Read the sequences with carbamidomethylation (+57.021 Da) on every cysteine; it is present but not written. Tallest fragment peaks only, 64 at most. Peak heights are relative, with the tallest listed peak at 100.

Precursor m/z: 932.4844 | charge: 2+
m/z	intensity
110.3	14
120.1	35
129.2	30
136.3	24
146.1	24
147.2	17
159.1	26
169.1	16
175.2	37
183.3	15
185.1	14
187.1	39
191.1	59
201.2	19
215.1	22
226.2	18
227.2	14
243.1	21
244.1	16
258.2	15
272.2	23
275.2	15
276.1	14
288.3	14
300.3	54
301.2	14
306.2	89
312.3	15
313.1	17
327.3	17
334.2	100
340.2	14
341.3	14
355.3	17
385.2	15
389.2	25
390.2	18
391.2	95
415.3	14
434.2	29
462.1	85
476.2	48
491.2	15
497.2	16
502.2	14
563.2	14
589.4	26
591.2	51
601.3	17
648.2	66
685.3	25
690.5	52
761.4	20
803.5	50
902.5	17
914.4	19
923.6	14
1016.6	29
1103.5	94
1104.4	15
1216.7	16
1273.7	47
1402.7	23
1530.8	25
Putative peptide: [Delta:H(2)C(2)]-FCGAEGLSNVITLSTLR
Confidence: 90%
Theoretical neutral mass: 1862.9560 Da
Mass error: -1.0 ppm
Matched intensity: 60%
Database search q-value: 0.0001
Observed mass: 1862.954 Da
Order not shown by the fragments: F1-C2
Fragment assignments: 120.1 = immonium F | 146.1 = a1 | 175.2 = y1 | 288.3 = y2 | 306.2 = a2 | 334.2 = b2 | 389.2 = y3 | 391.2 = b3 | 434.2 = a4 | 462.1 = b4 | 476.2 = y4 | 563.2 = a5 | 589.4 = y5 | 591.2 = b5 | 648.2 = b6 | 690.5 = y6 | 761.4 = b7 | 803.5 = y7 | 902.5 = y8 | 923.6 = precursor-H2O++ | 1016.6 = y9 | 1103.5 = y10 | 1104.4 = y10 13C | 1216.7 = y11 | 1273.7 = y12 | 1402.7 = y13 | 1530.8 = y15

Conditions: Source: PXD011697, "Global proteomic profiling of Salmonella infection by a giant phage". Experimental condition: organism: Salmonella enterica serovar Typhimurium; material: cells; medium: M9CA medium with glucose. The digest was prepared with trypsin. The peptides were measured on Orbitrap Fusion Lumos. Low-resolution MS/MS; allow 0.5 m/z on fragment masses.